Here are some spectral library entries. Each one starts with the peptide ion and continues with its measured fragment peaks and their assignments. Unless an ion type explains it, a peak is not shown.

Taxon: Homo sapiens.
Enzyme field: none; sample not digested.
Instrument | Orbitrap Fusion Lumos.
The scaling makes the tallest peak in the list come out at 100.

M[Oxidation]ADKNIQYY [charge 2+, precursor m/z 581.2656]
- 101.071 | 4 <Q immonium>
- 136.076 | 76 <Y immonium>
- 182.082 | 30 <y1>
- 191.085 | 7 <a2>
- 219.081 | 6 <b2>
- 345.146 | 46 <y2>
- 455.194 | 4 <y3-H2O>
- 462.203 | 4 <b4>
- 576.247 | 15 <b5>
- 625.333 | 6 <b6-CH4SO>
- 661.336 | 25 <a6>
- 689.331 | 38 <b6>
- 753.392 | 22 <b7-CH4SO>
- 789.396 | 13 <a7>
- 800.365 | 19 <b7-NH3>
- 817.390 | 100 <b7>
- 916.455 | 8 <b8-CH4SO>
- 943.456 | 7 <y7>
- 963.429 | 5 <b8-NH3>
- 980.454 | 14 <b8>
Posterior probability: 99%

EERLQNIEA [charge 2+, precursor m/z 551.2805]
- 102.055 | 5 <a1>
- 200.140 | 4 <int NI-CO>
- 201.087 | 27 <y2-H2O>
- 219.098 | 5 <y2>
- 228.135 | 2 <int NI>
- 243.135 | 4 <int IE>
- 415.195 | 2 <b3>
- 510.269 | 7 <b4-H2O>
- 527.295 | 2 <int ERLQ>
- 528.279 | 2 <b4>
- 638.328 | 14 <b5-H2O>
- 656.339 | 20 <b5>
- 742.388 | 4 <a6>
- 752.372 | 20 <b6-H2O>
- 753.356 | 10 <b6-NH3>
- 770.382 | 100 <b6>
- 855.471 | 56 <a7>
- 865.456 | 7 <b7-H2O>
- 866.438 | 2 <b7-NH3>
- 883.466 | 65 <b7>
- 984.515 | 2 <a8>
- 995.484 | 3 <b8-NH3>
- 1012.509 | 8 <b8>
Posterior probability: 99%

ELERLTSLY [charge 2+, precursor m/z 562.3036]
- 136.076 | 23 <Y immonium>
- 173.129 | 7 <int SL-CO>
- 182.082 | 63 <y1>
- 201.124 | 7 <int SL>
- 215.140 | 10 <a2>
- 243.135 | 3 <b2>
- 295.166 | 13 <y2>
- 510.269 | 11 <b4-H2O>
- 528.279 | 4 <b4>
- 613.369 | 3 <a5>
- 623.353 | 6 <b5-H2O>
- 641.364 | 5 <b5>
- 714.417 | 2 <a6>
- 724.402 | 14 <b6-H2O>
- 742.413 | 18 <b6>
- 752.433 | 6 <y6>
- 801.450 | 7 <a7>
- 811.434 | 79 <b7-H2O>
- 829.444 | 84 <b7>
- 881.476 | 26 <y7>
- 914.534 | 50 <a8>
- 924.518 | 48 <b8-H2O>
- 942.528 | 100 <b8>
- 994.560 | 3 <y8>
Posterior probability: 99%